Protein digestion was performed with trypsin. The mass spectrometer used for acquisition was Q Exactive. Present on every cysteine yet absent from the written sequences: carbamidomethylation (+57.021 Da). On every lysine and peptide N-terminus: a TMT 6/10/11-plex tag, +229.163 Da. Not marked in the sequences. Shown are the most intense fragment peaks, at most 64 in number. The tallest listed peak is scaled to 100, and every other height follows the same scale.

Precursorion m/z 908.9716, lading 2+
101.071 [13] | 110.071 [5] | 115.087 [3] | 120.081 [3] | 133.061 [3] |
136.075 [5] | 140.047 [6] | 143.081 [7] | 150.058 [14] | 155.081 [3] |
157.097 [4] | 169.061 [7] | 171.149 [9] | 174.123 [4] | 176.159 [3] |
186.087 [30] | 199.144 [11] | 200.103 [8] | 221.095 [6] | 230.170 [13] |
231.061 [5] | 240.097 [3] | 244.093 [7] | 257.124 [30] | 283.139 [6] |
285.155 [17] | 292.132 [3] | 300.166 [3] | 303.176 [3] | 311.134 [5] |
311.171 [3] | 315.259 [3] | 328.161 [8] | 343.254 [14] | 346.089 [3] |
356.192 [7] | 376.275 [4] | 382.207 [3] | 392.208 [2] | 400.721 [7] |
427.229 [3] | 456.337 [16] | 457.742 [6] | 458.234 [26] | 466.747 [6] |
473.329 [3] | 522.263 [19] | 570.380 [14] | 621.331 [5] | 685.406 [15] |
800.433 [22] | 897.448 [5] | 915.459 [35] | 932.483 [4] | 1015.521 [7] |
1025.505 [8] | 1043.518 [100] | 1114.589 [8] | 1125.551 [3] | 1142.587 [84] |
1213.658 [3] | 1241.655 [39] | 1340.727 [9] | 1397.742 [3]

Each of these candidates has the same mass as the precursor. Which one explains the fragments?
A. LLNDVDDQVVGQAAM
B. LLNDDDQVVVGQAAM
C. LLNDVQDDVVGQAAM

Result: B, LLNDDDQVVVGQAAM.

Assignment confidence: 0.99
Peak assignments:
ion	m/z
y1+	150.058
y2+	221.095
y3+	292.132
b1+	343.254
b2+	456.337
b3+	570.380
b4+	685.406
b5+	800.433
b6+	915.459
b7+	1043.518
b8+	1142.587
b9+	1241.655
b10+	1340.727
b11+	1397.742
b6-H2O+	897.448
b7-H2O+	1025.505
b8-NH3+	1125.551
a1+	315.259
a7+	1015.521
a8+	1114.589
a9+	1213.658
internal-AA-CO	115.087
internal-AA	143.081
internal-VG	157.097
internal-VV-CO	171.149
internal-GQ	186.087
internal-VV	199.144
internal-QA	200.103
internal-DD	231.061
internal-DQ	244.093
internal-GQA	257.124
internal-VGQ	285.155
internal-GQAA	328.161
internal-DDD	346.089
internal-VGQA	356.192
Imm-Q	101.071
cleaved tag	230.170